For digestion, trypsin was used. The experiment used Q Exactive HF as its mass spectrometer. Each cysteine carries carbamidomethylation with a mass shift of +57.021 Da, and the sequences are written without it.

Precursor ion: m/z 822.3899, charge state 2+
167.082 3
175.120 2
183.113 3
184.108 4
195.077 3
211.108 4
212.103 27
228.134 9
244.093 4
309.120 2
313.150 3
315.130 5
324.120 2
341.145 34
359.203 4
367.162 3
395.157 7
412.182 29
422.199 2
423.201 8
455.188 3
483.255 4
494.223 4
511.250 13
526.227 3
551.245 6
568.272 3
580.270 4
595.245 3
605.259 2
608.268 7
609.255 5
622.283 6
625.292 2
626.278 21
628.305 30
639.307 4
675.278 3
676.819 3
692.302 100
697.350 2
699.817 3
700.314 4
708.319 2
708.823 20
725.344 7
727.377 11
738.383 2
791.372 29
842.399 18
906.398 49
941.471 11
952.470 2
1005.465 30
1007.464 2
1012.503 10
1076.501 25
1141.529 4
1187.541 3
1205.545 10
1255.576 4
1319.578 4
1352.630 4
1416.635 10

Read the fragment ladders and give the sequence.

The precursor appears at m/z 822.3899 with charge 2+; its neutral mass is 1642.765 Da.

Here is the y series, read from the C-terminus and starting from water plus a proton (19.018):
y1 175.120: +156.102 = R
y3 423.201: +248.081 = a gap (could be M(+15.99) + T, in either order)
y5 595.245: +172.044 = a gap (could be D + G, in either order)
y6 692.302: +97.057 = P
y7 791.372: +99.070 = V
y8 906.398: +115.026 = D
y9 1005.465: +99.067 = V
y10 1076.501: +71.036 = A
y11 1205.545: +129.044 = E
y12 1319.578: +114.033 = N
y13 1416.635: +97.057 = P
Final y -> MH+: 227.14 = a gap (could be A + R, or L/I + N, or Q + V, in either order)

The b series is read from the N-terminus and starts from a proton (1.007):
b2 228.134: +227.127 = a gap (could be A + R, or L/I + N, or Q + V, in either order)
b ion 568.272: +340.138 = a gap, not read here
b ion 639.307: +71.035 = A
b ion 738.383: +99.076 = V
b ion 952.470: +214.087 = a gap (could be D + V, in either order)

Putting the steps together: <gap 227.127>PNEAVDVP<gap 172.044><gap 248.081>R. This is not a full sequence.

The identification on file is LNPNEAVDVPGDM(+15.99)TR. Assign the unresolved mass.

LN accounts for the 227.127 gap (calc. 227.127).
GD accounts for the 172.044 gap (calc. 172.048).
M(+15.99)T accounts for the 248.081 gap (calc. 248.083).
Total: 1642.762 Da calculated, 1642.765 Da from the precursor.

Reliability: 99%
Annotated peaks: y6 at 692.302 | y8 at 906.398 | int. PNE at 341.145 | y6-CH4SO at 628.305 | y9 at 1005.465 | int. PNEA at 412.182 | y7 at 791.372 | int. NP at 212.103 | y10 at 1076.501 | int. PNEAVD at 626.278 | y13++ at 708.823 | y8-CH4SO at 842.399 | int. PNEAV at 511.250 | y7-CH4SO at 727.377 | y9-CH4SO at 941.471 | y11 at 1205.545 | y10-CH4SO at 1012.503 | y13 at 1416.635 | b2 at 228.134 | y3 at 423.201 | b5-NH3 at 551.245 | b6-NH3 at 622.283 | int. NEA at 315.130 | int. NP-CO at 184.108 | b2-NH3 at 211.108 | y12 at 1319.578 | int. NE at 244.093 | y3-CH4SO at 359.203 | y13-NH3++ at 700.314 | b6 at 639.307 | y5 at 595.245 | y6-NH3 at 675.278 | y13-H2O++ at 699.817 | b5 at 568.272 | y11-H2O at 1187.541 | int. NPNE at 455.188 | b7 at 738.383 | b4-NH3 at 422.199 | b9 at 952.470 | y1 at 175.120